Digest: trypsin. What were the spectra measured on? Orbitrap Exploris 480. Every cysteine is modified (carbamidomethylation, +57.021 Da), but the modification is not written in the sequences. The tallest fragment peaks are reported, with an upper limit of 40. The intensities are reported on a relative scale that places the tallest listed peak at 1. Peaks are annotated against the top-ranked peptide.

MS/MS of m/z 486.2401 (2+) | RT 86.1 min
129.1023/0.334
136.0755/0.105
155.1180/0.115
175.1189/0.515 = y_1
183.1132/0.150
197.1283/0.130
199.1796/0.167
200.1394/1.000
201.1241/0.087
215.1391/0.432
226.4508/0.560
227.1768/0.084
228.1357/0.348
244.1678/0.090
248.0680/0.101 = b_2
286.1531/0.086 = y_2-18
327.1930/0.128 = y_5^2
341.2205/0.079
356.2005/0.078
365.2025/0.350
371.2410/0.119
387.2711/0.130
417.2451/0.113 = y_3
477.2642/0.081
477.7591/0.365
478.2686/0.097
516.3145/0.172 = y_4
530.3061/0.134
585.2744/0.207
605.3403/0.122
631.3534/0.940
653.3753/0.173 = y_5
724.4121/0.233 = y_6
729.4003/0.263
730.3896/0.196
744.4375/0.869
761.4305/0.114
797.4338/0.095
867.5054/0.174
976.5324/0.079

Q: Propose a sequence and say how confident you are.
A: SCAHVLER
Posterior probability: 98%
Runners-up: none

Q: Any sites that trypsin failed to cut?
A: No missed cleavages.

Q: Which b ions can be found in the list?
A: b2.

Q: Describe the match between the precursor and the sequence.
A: The m/z calculates to 486.2400, so the error is +0.2 ppm.

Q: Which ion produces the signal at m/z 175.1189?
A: The m/z 175.1189 peak is y_1, meaning the last residue (R), charge 1+.